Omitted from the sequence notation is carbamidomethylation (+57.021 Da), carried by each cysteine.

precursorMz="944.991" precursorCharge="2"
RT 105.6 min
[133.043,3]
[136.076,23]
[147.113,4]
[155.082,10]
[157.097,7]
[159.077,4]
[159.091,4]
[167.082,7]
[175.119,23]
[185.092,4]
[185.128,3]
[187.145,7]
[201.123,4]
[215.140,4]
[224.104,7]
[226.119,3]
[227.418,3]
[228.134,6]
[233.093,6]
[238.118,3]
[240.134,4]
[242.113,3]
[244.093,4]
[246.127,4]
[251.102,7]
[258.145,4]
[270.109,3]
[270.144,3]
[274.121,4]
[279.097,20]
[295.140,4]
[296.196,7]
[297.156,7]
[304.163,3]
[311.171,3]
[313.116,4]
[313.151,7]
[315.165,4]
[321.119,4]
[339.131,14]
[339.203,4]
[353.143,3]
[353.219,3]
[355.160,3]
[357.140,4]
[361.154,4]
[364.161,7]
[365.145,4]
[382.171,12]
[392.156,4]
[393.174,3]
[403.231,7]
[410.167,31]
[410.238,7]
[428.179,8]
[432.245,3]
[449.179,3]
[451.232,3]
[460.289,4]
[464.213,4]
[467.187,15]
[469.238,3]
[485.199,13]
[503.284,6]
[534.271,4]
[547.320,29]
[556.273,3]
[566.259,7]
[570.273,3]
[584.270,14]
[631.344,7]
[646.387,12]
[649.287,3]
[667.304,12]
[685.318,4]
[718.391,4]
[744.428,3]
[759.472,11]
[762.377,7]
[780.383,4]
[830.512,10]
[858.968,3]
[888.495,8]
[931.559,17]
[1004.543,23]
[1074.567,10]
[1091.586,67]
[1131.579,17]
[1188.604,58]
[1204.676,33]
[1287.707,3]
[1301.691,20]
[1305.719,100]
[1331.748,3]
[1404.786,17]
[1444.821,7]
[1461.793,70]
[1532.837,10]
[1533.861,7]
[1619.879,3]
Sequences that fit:
- DGPSAGVTICTALVSALTR, almost certain, 99%
Modified residues: only the fixed ones
Matched intensity: 63%
Bonds covered: 15 of 18
Precursor neutral mass: 1887.967 Da
Fragment annotation: immonium C(cam) (133.043), GP internal (155.082), GV internal (157.097), SA internal (159.077), PS-H2O internal (167.082), y1 (175.119), PS internal (185.092), AL internal (185.128), TI-CO internal (187.145), VT internal (201.123), TI internal (215.140), AGV internal (228.134), GVT-H2O internal (240.134), a3 (242.113), IC-CO internal (246.127), GVT internal (258.145), b3 (270.109), IC internal (274.121), GPSA internal (313.151), SAGV internal (315.165), b4-H2O (339.131), b4 (357.140), b5-H2O (410.167), b5 (428.179), y4 (460.289), b6-H2O (467.187), b6 (485.199), y5 (547.320), a7 (556.273), b7-H2O (566.259), b7 (584.270), y6 (646.387), b8-H2O (667.304), b8 (685.318), y7 (759.472), b9-H2O (780.383), y8 (830.512), y17++ (858.968), y9 (931.559), y10-NH3 (1074.567), y10 (1091.586), y11 (1204.676), y12-H2O (1287.707), y12 (1305.719), y13 (1404.786), y14 (1461.793), y15 (1532.837), y16 (1619.879)

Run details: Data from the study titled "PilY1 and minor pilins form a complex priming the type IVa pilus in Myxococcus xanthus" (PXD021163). Source species: Myxococcus xanthus DK 1622. Peptides were produced with trypsin as the protease. Measured on Q Exactive.